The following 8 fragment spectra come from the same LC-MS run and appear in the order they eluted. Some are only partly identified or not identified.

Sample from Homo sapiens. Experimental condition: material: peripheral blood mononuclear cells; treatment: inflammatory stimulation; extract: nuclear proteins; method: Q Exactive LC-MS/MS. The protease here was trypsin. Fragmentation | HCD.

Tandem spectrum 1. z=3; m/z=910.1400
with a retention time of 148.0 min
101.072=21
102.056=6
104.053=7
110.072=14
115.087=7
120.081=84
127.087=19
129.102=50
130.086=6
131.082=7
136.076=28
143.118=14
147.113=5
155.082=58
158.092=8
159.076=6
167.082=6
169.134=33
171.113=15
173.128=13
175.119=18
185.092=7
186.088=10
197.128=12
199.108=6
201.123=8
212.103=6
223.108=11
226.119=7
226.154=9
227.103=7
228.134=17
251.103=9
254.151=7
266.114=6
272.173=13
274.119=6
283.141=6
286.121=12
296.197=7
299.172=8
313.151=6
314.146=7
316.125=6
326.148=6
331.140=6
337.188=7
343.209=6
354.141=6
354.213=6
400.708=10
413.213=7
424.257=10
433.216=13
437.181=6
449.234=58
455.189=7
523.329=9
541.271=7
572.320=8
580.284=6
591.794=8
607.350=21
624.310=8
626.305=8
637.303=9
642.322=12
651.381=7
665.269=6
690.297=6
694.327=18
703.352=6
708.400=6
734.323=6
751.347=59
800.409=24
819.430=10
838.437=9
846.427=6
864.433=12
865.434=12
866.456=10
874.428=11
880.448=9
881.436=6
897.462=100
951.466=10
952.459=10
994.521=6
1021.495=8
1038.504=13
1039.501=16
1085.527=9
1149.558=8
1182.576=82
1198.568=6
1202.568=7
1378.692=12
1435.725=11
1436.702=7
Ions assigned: 101.072 -> imm Q, 104.053 -> imm M, 143.118 -> a2, 158.092 -> y1-NH3, 171.113 -> b2, 175.119 -> y1, 186.088 -> internal GGA, 228.134 -> internal VGA, 254.151 -> internal GPV, 272.173 -> y2, 283.141 -> internal QGP, 286.121 -> internal PGM, 296.197 -> internal PVV, 299.172 -> b3, 343.209 -> y3, 400.708 -> y7(2+), 413.213 -> b5, 424.257 -> internal PVVGA, 449.234 -> y8(2+), 541.271 -> b7, 572.320 -> y5, 591.794 -> y11(2+), 624.310 -> b8-H2O, 642.322 -> b8, 703.352 -> y6, 800.409 -> y7, 838.437 -> b10, 880.448 -> y8-NH3, 897.462 -> y8, 994.521 -> b12, 1085.527 -> y10, 1182.576 -> y11, 1378.692 -> y13, 1435.725 -> y14
Candidate peptides:
1) AVQGGGATPVVGAVQGPVPGMPPMTQAPR as its M+1 isotope, 85%

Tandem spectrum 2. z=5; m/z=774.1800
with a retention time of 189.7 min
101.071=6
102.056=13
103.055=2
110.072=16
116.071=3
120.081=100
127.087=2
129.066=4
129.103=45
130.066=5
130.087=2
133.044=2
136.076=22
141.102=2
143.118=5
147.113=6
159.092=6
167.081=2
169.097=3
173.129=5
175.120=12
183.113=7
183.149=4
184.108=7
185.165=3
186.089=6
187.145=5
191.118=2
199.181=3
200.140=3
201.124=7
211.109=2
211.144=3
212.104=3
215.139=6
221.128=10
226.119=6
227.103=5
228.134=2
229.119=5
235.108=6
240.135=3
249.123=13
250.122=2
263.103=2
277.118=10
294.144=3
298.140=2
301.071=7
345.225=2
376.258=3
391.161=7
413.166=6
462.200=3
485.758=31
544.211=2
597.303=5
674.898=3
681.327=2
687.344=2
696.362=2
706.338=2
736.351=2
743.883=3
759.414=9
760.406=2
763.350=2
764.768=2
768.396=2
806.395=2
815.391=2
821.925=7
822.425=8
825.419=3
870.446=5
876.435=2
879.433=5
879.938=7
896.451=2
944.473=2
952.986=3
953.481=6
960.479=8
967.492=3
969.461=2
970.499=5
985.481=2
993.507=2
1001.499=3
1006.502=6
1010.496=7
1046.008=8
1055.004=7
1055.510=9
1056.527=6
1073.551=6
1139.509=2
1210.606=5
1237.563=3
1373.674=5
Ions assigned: 101.071 -> internal AG-CO, 102.056 -> imm E, 110.072 -> imm H, 116.071 -> y2-NH3(2+), 120.081 -> imm F, 129.066 -> internal AG, 129.103 -> y1-H2O, 130.087 -> y1-NH3, 136.076 -> imm Y, 147.113 -> y1, 173.129 -> internal VT-CO, 183.113 -> internal VT-H2O, 184.108 -> internal NP-CO, 186.089 -> internal NA, 201.124 -> internal VT, 211.109 -> internal VE-H2O, 212.104 -> internal NP, 227.103 -> internal PE, 229.119 -> internal VE, 235.108 -> internal DF-CO, 249.123 -> a2, 263.103 -> internal DF, 277.118 -> b2, 298.140 -> internal PEA, 376.258 -> y3, 391.161 -> b3, 462.200 -> b4, 597.303 -> y11-NH3(2+), 687.344 -> y12(2+), 706.338 -> b14-NH3(2+), 743.883 -> y13(2+), 759.414 -> y7, 806.395 -> b16-NH3(2+), 821.925 -> y15(2+), 822.425 -> y15(2+) M+1, 870.446 -> y16-H2O(2+), 879.433 -> y16(2+), 879.938 -> y16(2+) M+1, 944.473 -> y17-NH3(2+), 952.986 -> y17(2+), 953.481 -> y17(2+) M+1, 960.479 -> y9, 969.461 -> b27(3+), 1001.499 -> y18-H2O(2+), 1010.496 -> y18(2+), 1046.008 -> y19(2+), 1055.004 -> b20(2+), 1055.510 -> b20(2+) M+1, 1056.527 -> y10-NH3, 1073.551 -> y10, 1210.606 -> y11, 1373.674 -> y12
Candidate peptides:
1) FENAAAGNKPEAVEVTFADFDGVLYHISNPNGDKTK as its M+1 isotope, 85%
2) FENAAAGN(deam)KPEAVEVTFADFDGVLYHISNPNGDKTK, 5%

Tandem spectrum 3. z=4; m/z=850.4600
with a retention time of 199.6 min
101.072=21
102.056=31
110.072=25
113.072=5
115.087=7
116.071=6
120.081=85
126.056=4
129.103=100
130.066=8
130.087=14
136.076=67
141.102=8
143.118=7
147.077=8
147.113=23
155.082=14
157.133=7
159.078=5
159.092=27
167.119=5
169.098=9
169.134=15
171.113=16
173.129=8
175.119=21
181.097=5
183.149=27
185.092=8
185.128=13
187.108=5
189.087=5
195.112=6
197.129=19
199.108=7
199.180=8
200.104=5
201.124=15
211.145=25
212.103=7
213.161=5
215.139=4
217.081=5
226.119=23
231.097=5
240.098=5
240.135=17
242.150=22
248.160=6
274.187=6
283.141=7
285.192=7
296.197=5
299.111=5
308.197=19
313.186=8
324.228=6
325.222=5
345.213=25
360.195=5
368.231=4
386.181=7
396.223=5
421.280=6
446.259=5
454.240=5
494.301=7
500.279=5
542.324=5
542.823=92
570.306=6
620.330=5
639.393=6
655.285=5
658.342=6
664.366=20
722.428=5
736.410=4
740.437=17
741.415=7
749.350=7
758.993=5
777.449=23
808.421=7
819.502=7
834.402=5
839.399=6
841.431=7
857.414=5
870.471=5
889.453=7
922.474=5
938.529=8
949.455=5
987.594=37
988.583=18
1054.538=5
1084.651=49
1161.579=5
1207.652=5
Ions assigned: 101.072 -> imm Q, 102.056 -> imm E, 116.071 -> y2-NH3(2+), 120.081 -> imm F, 129.103 -> y1-H2O, 130.087 -> y1-NH3, 136.076 -> imm Y, 141.102 -> internal AP-CO, 143.118 -> internal GL-CO, 147.113 -> y1, 157.133 -> a2, 159.092 -> imm W, 167.119 -> b2-H2O, 169.098 -> internal AP, 169.134 -> internal PV-CO, 171.113 -> internal GL, 181.097 -> internal TP-H2O, 183.149 -> internal PI-CO, 185.092 -> internal SP, 185.128 -> b2, 187.108 -> internal VS, 189.087 -> internal ST, 195.112 -> internal PP, 197.129 -> internal PV, 199.108 -> internal TP, 200.104 -> internal AGA, 211.145 -> internal PI, 217.081 -> internal SE, 226.119 -> internal PQ, 231.097 -> internal TE, 242.150 -> b3, 248.160 -> y2, 283.141 -> internal PQG, 285.192 -> a4, 296.197 -> internal PVV, 308.197 -> internal PPI, 313.186 -> b4, 324.228 -> internal PII, 325.222 -> internal KPV, 345.213 -> y3, 386.181 -> internal AGAW, 396.223 -> internal PQGL, 421.280 -> internal PPII, 446.259 -> y4, 494.301 -> y9(2+), 542.823 -> y10(2+), 570.306 -> b6, 664.366 -> y6, 777.449 -> y7, 839.399 -> b9-H2O, 857.414 -> b9, 987.594 -> y9, 1084.651 -> y10
Candidate peptides:
1) LAGAWASEAYSPQGLKPVVSTEAPPIIFATPTK as its M+1 isotope, 90%

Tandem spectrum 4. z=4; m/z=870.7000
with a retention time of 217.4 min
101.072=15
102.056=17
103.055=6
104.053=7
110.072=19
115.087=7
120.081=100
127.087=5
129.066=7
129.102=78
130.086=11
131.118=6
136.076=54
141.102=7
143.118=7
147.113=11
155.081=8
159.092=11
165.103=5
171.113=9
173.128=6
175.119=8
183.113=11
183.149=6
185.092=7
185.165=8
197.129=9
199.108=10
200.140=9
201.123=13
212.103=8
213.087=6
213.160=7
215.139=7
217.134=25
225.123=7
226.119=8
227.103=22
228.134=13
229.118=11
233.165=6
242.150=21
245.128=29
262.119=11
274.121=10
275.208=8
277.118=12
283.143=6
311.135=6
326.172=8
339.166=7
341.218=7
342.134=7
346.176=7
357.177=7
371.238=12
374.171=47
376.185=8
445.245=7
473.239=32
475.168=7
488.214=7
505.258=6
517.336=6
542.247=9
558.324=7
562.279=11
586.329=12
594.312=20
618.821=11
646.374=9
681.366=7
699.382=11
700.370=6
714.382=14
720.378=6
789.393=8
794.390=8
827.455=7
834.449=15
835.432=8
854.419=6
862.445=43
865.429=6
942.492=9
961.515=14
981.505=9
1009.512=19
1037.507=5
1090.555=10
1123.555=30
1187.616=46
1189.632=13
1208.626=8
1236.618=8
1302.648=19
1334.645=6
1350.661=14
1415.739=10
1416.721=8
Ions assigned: 101.072 -> imm Q, 102.056 -> imm E, 120.081 -> imm F, 129.102 -> y1-H2O, 130.086 -> y1-NH3, 136.076 -> imm Y, 147.113 -> y1, 197.129 -> b2-H2O, 215.139 -> b2, 275.208 -> y2, 326.172 -> internal IDP, 341.218 -> internal VLQ, 357.177 -> internal QID, 371.238 -> b3, 374.171 -> internal PFE, 376.185 -> internal FEV, 473.239 -> internal PFEV, 475.168 -> internal TDEE, 488.214 -> internal NPFE, 505.258 -> b9(2+), 517.336 -> y4, 542.247 -> internal PEVTD, 562.279 -> b10(2+), 594.312 -> y10(2+), 618.821 -> b11(2+), 646.374 -> y5, 681.366 -> b7-H2O, 699.382 -> b7, 714.382 -> internal PFEVLQ, 789.393 -> b14-NH3(2+), 834.449 -> a8, 862.445 -> b8, 961.515 -> y8, 1009.512 -> b9, 1090.555 -> y9, 1123.555 -> b10, 1187.616 -> y10, 1236.618 -> b11, 1302.648 -> y11, 1350.661 -> b12, 1415.739 -> y12
Candidate peptides:
1) LTRPGSSYFNLNPFEVLQIDPEVTDEEIKK as its M+1 isotope, 90%

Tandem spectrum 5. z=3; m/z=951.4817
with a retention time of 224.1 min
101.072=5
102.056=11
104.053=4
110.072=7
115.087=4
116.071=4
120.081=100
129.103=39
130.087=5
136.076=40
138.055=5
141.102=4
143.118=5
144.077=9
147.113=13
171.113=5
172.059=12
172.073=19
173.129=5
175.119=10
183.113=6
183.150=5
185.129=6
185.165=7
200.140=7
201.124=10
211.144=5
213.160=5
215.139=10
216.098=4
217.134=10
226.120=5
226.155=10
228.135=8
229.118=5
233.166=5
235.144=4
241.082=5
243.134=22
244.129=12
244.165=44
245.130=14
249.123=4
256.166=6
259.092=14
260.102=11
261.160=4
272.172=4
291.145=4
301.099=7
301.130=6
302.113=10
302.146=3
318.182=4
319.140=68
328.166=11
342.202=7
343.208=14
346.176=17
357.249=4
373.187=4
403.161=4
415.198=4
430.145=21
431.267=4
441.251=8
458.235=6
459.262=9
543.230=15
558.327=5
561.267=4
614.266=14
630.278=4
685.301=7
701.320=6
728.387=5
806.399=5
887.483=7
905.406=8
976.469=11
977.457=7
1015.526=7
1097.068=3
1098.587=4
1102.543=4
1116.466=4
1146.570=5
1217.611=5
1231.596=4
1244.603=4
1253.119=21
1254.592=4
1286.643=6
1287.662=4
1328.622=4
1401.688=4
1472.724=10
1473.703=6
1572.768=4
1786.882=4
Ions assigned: 102.056 -> imm E, 104.053 -> imm M, 120.081 -> imm F, 129.103 -> y1-H2O, 130.087 -> y1-NH3, 136.076 -> imm Y, 144.077 -> a2, 147.113 -> y1, 172.073 -> b2, 226.155 -> y2-H2O, 244.165 -> y2, 291.145 -> a3, 301.130 -> b3-H2O, 302.113 -> b3-NH3, 318.182 -> internal GFL, 319.140 -> b3, 328.166 -> internal PFT-H2O, 342.202 -> internal LEV, 346.176 -> internal PFT, 357.249 -> y3, 415.198 -> b4-NH3, 459.262 -> internal PFTL, 558.327 -> internal PFTLV, 561.267 -> b5, 887.483 -> y7, 1015.526 -> y18(2+), 1097.068 -> y19(2+), 1146.570 -> y20(2+), 1286.643 -> y11, 1401.688 -> y12, 1472.724 -> y13
Candidate peptides:
1) NGFLEVYPFTLVADVNADRNMEIPK, 99%

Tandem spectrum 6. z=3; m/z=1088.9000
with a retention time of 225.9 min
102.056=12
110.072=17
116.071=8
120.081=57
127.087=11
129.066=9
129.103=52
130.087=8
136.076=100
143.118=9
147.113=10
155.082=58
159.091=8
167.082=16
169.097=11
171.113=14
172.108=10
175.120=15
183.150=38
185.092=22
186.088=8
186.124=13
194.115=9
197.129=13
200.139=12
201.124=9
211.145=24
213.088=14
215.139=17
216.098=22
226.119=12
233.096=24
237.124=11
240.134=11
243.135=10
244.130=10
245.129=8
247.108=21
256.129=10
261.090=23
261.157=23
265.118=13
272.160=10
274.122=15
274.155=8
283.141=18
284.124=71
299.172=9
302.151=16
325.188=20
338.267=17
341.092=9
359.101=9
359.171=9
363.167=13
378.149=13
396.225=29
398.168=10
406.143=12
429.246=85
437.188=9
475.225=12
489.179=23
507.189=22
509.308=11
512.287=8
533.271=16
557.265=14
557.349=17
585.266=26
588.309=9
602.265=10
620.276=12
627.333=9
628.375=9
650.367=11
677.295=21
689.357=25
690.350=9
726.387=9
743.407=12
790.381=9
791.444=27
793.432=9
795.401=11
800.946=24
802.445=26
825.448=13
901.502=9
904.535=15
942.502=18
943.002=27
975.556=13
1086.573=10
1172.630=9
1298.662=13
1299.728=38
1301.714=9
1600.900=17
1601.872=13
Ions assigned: 102.056 -> a1, 120.081 -> imm F, 129.103 -> y1-H2O, 130.087 -> y1-NH3, 136.076 -> imm Y, 147.113 -> y1, 233.096 -> a2, 244.130 -> y2-NH3, 261.090 -> b2, 261.157 -> y2, 272.160 -> internal TLG, 283.141 -> internal PAN, 284.124 -> internal PGE, 299.172 -> internal LNA, 302.151 -> internal PGF, 325.188 -> internal PLN, 359.171 -> internal NFP, 363.167 -> internal TNF, 396.225 -> y7(2+), 406.143 -> b3-H2O, 429.246 -> y4, 507.189 -> b4-H2O, 509.308 -> internal PLNAI, 512.287 -> internal PGFPL, 557.349 -> y5, 585.266 -> internal PGEPGF, 620.276 -> b5-H2O, 628.375 -> y6, 650.367 -> y12(2+), 677.295 -> b6-H2O, 790.381 -> b7-H2O, 791.444 -> y7, 800.946 -> y15(2+), 904.535 -> y8, 942.502 -> y18(2+), 943.002 -> y18(2+) M+1, 975.556 -> y9, 1299.728 -> y12, 1600.900 -> y15
Candidate peptides:
1) EMYTLGITNFPIPGEPGFPLNAIYAKPANK as its M+1 isotope, 90%

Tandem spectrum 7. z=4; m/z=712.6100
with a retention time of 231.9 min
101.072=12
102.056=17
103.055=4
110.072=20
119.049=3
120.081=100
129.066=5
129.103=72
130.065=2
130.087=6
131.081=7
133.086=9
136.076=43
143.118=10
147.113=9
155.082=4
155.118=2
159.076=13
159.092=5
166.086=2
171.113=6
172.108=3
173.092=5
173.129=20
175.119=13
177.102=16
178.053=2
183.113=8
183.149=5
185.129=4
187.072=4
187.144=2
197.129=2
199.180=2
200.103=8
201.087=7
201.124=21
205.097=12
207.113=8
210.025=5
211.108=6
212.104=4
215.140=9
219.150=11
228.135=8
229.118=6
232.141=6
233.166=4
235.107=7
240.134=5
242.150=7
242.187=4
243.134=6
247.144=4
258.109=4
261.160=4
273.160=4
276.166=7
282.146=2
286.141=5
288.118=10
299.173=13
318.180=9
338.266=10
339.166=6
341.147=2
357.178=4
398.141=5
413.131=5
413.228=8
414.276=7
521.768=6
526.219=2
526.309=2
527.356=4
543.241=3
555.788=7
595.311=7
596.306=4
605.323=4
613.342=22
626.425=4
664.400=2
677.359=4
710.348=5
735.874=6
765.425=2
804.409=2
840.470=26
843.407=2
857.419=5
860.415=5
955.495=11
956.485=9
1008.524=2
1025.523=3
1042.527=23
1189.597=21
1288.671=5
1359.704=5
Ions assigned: 101.072 -> imm Q, 102.056 -> imm E, 110.072 -> imm H, 120.081 -> imm F, 175.119 -> y1, 177.102 -> a2, 205.097 -> b2, 228.135 -> internal GAV, 276.166 -> y2, 286.141 -> internal GDL, 288.118 -> internal SAE, 318.180 -> b3, 413.228 -> y3, 521.768 -> y10(2+), 526.309 -> y4, 613.342 -> y5, 735.874 -> y14-H2O(2+), 840.470 -> y8, 860.415 -> b8, 955.495 -> y9, 1042.527 -> y10, 1189.597 -> y11, 1288.671 -> y12
Candidate peptides:
1) GFLQEGDLISAEVQ(deam)AVFSDGAVSLHTR, 75%
2) GFLQEGDLISAEVQAVFSDGAVSLHTR as its M+1 isotope, 15%
3) GFLQ(deam)EGDLISAEVQAVFSDGAVSLHTR, 5%

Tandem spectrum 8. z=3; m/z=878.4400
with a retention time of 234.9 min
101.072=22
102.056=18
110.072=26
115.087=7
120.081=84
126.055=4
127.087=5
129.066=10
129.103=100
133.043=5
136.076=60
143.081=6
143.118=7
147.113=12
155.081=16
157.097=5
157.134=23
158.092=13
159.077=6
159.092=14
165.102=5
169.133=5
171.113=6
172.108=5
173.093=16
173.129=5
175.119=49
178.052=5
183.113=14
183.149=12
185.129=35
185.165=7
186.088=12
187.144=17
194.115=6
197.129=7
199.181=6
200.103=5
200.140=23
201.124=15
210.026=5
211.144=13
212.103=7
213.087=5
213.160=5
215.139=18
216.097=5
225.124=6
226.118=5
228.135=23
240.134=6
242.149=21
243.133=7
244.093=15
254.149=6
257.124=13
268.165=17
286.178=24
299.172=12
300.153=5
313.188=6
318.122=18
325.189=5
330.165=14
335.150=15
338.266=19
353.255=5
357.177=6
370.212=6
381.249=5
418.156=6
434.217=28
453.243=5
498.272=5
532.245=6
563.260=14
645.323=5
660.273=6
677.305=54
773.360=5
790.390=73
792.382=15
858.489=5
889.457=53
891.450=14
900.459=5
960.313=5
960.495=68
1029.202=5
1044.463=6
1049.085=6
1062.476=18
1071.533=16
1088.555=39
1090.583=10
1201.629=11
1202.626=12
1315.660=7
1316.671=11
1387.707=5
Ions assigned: 101.072 -> imm Q, 102.056 -> imm E, 133.043 -> imm C(cam), 157.134 -> a2, 158.092 -> y1-NH3, 175.119 -> y1, 185.129 -> b2, 268.165 -> b3-H2O, 286.178 -> b3, 299.172 -> internal QAV, 313.188 -> internal QIA, 318.122 -> y2-NH3, 330.165 -> internal TLD, 335.150 -> y2, 357.177 -> internal DQI, 381.249 -> b4-H2O, 418.156 -> internal SSDQ, 434.217 -> y3, 563.260 -> y4, 645.323 -> b6, 660.273 -> y5-NH3, 677.305 -> y5, 773.360 -> y6-NH3, 790.390 -> y6, 889.457 -> y7, 960.495 -> y8, 1044.463 -> b10-H2O, 1062.476 -> b10, 1071.533 -> y9-NH3, 1088.555 -> y9, 1201.629 -> y10, 1202.626 -> y10 M+1, 1316.671 -> y11, 1387.707 -> y12
Candidate peptides:
1) IATLDMSSDQIAAN(deam)LQAVINEVC(cam)R, 60%
2) IATLDMSSDQIAANLQAVINEVC(cam)R as its M+1 isotope, 40%